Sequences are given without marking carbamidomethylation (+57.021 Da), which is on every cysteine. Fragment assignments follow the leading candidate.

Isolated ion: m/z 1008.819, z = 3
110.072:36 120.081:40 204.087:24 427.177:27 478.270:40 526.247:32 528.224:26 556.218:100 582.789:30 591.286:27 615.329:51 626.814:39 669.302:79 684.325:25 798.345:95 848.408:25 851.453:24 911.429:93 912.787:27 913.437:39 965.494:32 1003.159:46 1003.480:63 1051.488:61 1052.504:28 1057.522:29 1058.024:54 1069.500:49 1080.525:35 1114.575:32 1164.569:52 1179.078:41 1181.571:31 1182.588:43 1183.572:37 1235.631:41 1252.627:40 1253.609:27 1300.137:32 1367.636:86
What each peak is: y4 at 478.27, y5 at 615.33, y7 at 851.45, y8 at 965.49, y9 at 1080.53, y10 at 1181.57, y10^2+ at 591.29, y11^2+ at 626.81, y12 at 1367.64, y12^2+ at 684.33, y15^2+ at 848.41, y19^2+ at 1057.52, b4 at 427.18, b5 at 556.22, b6 at 669.30, b7 at 798.35, b8 at 911.43, b10 at 1069.50, b11 at 1182.59, b10-18 at 1051.49, b10-18^2+ at 526.25, b11-18 at 1164.57, b11-18^2+ at 582.79, b17-18^2+ at 913.44, a5 at 528.22, parent-17^3+ at 1003.16, Imm-H at 110.07, Imm-F at 120.08, y19^2+ 13C at 1058.02
Candidate: MASHEIEIGTIFTNIN[Deamidated]ATDNHVHSMLK [99%]
Molecular formula: C130H206N36O43S2 | Theoretical neutral mass: 3023.4481 Da | Bond coverage: 16 of 26 | From protein: Scavenger receptor class A member 3 (SCARA3, Q6AZY7) | Protein positions: 350-376 | Species: Homo sapiens | Measured neutral mass: 3023.435 Da

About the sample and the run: In terms of species, the sample is from Homo sapiens. The peptides come from proteins digested with trypsin. Peptide fragmentation: HCD.